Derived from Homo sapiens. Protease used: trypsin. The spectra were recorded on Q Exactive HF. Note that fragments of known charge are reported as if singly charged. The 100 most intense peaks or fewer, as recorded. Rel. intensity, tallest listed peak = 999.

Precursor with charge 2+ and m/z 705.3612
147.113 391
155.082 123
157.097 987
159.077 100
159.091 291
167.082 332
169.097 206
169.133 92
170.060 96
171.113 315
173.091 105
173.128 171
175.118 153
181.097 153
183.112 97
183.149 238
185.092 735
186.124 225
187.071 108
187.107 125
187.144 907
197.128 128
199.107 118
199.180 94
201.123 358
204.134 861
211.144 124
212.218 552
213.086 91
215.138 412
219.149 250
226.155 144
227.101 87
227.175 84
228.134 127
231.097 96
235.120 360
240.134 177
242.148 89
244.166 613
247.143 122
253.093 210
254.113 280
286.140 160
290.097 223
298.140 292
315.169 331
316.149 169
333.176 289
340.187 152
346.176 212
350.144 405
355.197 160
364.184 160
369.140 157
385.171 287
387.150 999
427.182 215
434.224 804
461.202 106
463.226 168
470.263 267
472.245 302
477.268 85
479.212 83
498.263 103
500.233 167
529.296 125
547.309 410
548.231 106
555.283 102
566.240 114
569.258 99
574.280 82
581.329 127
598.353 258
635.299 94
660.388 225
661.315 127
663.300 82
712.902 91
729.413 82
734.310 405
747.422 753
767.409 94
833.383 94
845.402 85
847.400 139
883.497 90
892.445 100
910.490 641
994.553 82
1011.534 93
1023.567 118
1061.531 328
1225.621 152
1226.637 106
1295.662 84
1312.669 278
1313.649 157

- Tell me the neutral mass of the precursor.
  In daltons, 1408.708, from (m/z − 1.00728) × 2.

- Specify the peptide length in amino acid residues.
  Peptide length = 13 residues.

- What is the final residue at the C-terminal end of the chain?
  Lysine, written K.

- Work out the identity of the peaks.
  y1 +K at 147.11, y2 +G at 204.13, y3 +E at 333.18, y4 +T at 434.22, y5 +L at 547.31, y6 +L at 660.39, y7 +S at 747.42, y8 +Y at 910.49, y9 +L at 1023.57, y11 +SD at 1225.62, y12 +S at 1312.67, b2 +PS at 185.09, b4 +SD at 387.15, b5 +L at 500.23, b6 +Y at 663.30, y2-H2O at 186.12, y2-NH3 at 187.11, y3-H2O at 315.17, y3-NH3 at 316.15, y5-H2O at 529.30, y7-H2O at 729.41, b2-H2O at 167.08, b3-H2O at 254.11, b4-H2O at 369.14, b8-H2O at 845.40, a2 at 157.10, a6 at 635.30, int EG-CO at 159.08, int SL-CO at 173.13, int SL-H2O at 183.11, int EG at 187.07, int LT-CO at 187.14, int LT-H2O at 197.13, int LL-CO at 199.18, int SL at 201.12, int TE-H2O at 213.09, int LT at 215.14, int LL at 227.18, int TE at 231.10, int SSD at 290.10, int LYS-H2O at 346.18, int LYS at 364.18, int LYSL at 477.27, int SDLY at 479.21

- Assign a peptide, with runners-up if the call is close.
  PSSDLYSLLTEGK
Confidence: near certain

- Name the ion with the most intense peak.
  The ion b4 gives the peak at m/z 387.150; it corresponds to the first 4 residues (PSSD), charge 1+.